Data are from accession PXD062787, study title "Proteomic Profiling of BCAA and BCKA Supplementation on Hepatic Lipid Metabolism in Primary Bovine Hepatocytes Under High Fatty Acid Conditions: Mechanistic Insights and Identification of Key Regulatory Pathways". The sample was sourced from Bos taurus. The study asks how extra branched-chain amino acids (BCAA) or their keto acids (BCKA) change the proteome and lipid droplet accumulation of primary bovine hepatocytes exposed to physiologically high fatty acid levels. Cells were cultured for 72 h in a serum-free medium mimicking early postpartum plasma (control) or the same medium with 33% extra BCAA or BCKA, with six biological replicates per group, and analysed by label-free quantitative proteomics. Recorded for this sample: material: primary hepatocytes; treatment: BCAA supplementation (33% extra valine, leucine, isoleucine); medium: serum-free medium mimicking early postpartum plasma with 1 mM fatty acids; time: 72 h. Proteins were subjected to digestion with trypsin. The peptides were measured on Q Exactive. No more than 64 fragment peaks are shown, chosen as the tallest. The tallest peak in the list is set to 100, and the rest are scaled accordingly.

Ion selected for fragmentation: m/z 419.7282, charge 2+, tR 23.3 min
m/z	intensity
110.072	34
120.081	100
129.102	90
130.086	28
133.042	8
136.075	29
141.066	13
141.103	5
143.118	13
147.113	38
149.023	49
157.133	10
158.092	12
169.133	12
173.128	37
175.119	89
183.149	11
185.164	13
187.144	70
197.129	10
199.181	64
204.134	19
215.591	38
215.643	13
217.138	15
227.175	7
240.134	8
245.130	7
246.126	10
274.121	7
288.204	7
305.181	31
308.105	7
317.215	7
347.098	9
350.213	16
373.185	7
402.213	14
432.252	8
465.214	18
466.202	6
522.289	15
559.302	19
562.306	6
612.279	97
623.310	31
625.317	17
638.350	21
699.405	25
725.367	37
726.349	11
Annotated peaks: 147.113 -> y1, 204.134 -> y2, 305.181 -> y3, 465.214 -> y4, 612.279 -> y5, 725.367 -> y6, 227.175 -> b2, 129.102 -> y1-H2O, 130.086 -> y1-NH3, 199.181 -> a2, 120.081 -> immonium F, 133.042 -> immonium C(cam)
Leading candidate: LLFC(cam)TGK
Estimated confidence: 0.98
Other contenders: -
Theoretical neutral mass: 837.4419 Da; Precursor error: -0.0 ppm; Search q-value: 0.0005